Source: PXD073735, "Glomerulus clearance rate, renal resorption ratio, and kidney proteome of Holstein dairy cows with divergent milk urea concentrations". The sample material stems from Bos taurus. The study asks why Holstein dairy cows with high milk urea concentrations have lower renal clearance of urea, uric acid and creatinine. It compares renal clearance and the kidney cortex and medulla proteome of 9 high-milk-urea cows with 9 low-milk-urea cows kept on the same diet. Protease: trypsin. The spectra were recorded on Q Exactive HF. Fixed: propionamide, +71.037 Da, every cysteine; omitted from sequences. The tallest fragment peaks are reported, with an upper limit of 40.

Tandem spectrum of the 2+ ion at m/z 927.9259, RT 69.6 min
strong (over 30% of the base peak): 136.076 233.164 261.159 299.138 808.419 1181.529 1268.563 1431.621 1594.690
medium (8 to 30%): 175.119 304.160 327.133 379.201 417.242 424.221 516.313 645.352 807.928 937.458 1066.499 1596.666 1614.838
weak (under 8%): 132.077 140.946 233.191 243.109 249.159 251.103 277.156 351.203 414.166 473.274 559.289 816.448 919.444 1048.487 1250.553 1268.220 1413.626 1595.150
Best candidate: FLYYSDEEYEVIER (prob. 99%)
Chemical formula: C86H119N17O29
Monoisotopic mass: 1853.8360 Da
Precursor mass error: +0.7 ppm
Matched intensity: 90%
Cleavages seen: 12 of 13
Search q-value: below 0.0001
Precursor neutral mass: 1853.837 Da
Residues whose order the peaks leave open: F1-L2
Fragment annotation:
* 136.076 = immonium Y
* 175.119 = y1
* 233.164 = a2
* 249.159 = internal LY-CO
* 251.103 = internal YS
* 261.159 = b2
* 277.156 = internal LY
* 299.138 = internal YY-CO
* 304.160 = y2
* 327.133 = internal YY
* 414.166 = internal YYS
* 417.242 = y3
* 424.221 = b3
* 516.313 = y4
* 645.352 = y5
* 808.419 = y6
* 919.444 = y7-H2O
* 937.458 = y7
* 1048.487 = y8-H2O
* 1066.499 = y8
* 1181.529 = y9
* 1250.553 = y10-H2O
* 1268.563 = y10
* 1413.626 = y11-H2O
* 1431.621 = y11
* 1594.690 = y12